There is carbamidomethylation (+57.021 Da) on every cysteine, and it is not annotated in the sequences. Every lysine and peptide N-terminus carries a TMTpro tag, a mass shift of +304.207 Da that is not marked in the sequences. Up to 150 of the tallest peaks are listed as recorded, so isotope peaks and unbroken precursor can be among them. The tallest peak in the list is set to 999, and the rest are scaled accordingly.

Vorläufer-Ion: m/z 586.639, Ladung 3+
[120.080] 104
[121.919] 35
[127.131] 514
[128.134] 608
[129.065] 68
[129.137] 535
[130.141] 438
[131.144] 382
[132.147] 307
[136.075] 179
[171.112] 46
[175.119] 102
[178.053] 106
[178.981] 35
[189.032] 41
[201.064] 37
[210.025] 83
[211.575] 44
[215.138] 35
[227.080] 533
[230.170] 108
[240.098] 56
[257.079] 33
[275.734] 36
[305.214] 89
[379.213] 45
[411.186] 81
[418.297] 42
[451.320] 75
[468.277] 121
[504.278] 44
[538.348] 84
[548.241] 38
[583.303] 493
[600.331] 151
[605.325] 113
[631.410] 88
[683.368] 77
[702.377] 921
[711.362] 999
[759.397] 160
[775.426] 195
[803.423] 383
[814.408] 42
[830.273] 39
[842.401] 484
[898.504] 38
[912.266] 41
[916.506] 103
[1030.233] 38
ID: YDQMITPTETVR
Conf.: 65%
Other candidates: YDQMLTPTETVR, probability 35%
These differ only by I and L, which have the same mass.
Precursor neutral mass: 1756.895 Da
Peak identities for the leading candidate:
175.119 → y(1)+
504.278 → y(4)+
605.325 → y(5)+
702.377 → y(6)+
803.423 → y(7)+
916.506 → y(8)+
468.277 → b(1)+
583.303 → b(2)+
711.362 → b(3)+
842.401 → b(4)+
898.504 → y(8)-H2O+
683.368 → a(3)+
814.408 → a(4)+
215.138 → internal IT
136.075 → Imm-Y
305.214 → cleaved tag
127.131 → reporter
128.134 → reporter
129.137 → reporter
130.141 → reporter
131.144 → reporter
132.147 → reporter

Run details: Digestion of the proteins employed trypsin. MS used: Orbitrap Exploris 480. Multiply charged fragments may be listed at their singly charged m/z, since the data were charge-deconvoluted.